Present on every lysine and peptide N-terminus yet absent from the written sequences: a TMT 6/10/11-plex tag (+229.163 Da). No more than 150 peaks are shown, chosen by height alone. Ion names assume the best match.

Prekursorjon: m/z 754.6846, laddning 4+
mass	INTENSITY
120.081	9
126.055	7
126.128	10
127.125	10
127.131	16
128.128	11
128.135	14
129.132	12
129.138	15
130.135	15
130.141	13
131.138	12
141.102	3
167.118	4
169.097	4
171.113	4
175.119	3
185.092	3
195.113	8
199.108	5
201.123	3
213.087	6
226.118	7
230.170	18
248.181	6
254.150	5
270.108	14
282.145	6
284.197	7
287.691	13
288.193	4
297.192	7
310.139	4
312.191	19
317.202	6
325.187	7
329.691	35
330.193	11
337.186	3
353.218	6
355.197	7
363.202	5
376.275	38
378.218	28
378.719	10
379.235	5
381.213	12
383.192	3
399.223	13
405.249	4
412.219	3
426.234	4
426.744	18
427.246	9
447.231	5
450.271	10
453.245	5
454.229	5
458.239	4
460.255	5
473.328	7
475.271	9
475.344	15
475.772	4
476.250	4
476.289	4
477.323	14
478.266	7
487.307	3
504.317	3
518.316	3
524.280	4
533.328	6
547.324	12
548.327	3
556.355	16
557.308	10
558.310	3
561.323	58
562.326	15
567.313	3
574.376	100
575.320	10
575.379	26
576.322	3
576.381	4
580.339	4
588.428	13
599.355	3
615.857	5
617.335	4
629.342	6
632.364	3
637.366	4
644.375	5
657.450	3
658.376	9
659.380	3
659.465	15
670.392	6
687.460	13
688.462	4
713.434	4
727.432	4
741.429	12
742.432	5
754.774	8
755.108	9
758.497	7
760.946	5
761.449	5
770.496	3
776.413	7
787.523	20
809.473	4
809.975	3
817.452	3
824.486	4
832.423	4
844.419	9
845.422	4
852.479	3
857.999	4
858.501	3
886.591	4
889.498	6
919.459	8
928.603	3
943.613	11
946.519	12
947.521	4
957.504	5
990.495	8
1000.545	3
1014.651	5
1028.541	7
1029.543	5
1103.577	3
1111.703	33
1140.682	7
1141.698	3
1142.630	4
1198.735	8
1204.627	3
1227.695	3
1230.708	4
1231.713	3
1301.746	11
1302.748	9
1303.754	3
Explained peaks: F immonium = 120.081, tag reporter = 126.128, tag reporter = 127.125, tag reporter = 127.131, tag reporter = 128.128, tag reporter = 128.135, tag reporter = 129.132, tag reporter = 129.138, tag reporter = 130.135, tag reporter = 130.141, tag reporter = 131.138, cleaved tag = 230.170, internal PDG = 270.108, internal PPS = 282.145, y3(2+) = 287.691, y3(2+) M+1 = 288.193, internal LPT = 312.191, b1 = 317.202, internal AAPP = 337.186, internal PLAA = 353.218, internal APPP = 363.202, y1 = 376.275, internal PPLA = 379.235, internal PPSV = 381.213, internal PDGL = 383.192, internal PPPL = 405.249, internal PPLAA = 450.271, internal PDGLA = 454.229, internal PPPPS = 476.250, internal PPPLA = 476.289, y2 = 477.323, internal PPPSV = 478.266, a3 = 533.328, internal PPPLAA = 547.324, internal PPPLAA M+1 = 548.327, b3 = 561.323, b3 M+1 = 562.326, internal PDGLAL = 567.313, y3 = 574.376, internal PPPPSV = 575.320, y3 M+1 = 575.379, internal PPPPSV M+1 = 576.322, y3 M+2 = 576.381, internal PPPPPL = 599.355, b4 = 658.376, b4 M+1 = 659.380, y4 = 687.460, y4 M+1 = 688.462, y5 = 758.497, y13(2+) = 760.946, y13(2+) M+1 = 761.449, y14(2+) = 809.473, y14(2+) M+1 = 809.975, a6 = 824.486, b6 = 852.479, y15(2+) = 857.999, y15(2+) M+1 = 858.501, y7 = 928.603, y9 = 1140.682, y9 M+1 = 1141.698, b10 = 1230.708, b10 M+1 = 1231.713, b11 = 1301.746, b11 M+1 = 1302.748, b11 M+2 = 1303.754
First choice: SPFPPPPPLAAPPPPSVPDGLALPTK (prob. 0.99)
Mods: only the fixed ones; Monoisotopic mass: 3014.7251 Da; Explained intensity: 53%; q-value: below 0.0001; Source protein: Formin homology 2 domain containing 1 (FHOD1, A0A9L0S7N4); Measured neutral mass: 3014.709 Da; Stretches of unproven order: P2-F3, P7-A10, P14-V17, P18-D19, G20-L21
Likely co-fragmented peptide: LGNDFLGITLASSQAVSNAR, charge 3, m/z 755.07; its peaks: y1 = 175.119, y4 = 447.231, y6 = 617.335, b4 = 629.342, b5 = 776.413, y8 = 832.423, b6 = 889.498, y9 = 919.459, b7 = 946.519, y10 = 990.495, y11 = 1103.577, y12 = 1204.627

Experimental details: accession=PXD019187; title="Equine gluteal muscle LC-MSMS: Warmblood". Species sampled: Equus caballus. Conditions of this sample: strain: Warmblood; material: gluteus medius muscle; mixed groups: myofibrillar myopathy and control horses in one TMT10 set; extract: RIPA buffer protein extract, tryptic peptides. enzyme=trypsin. Which instrument? Q Exactive HF.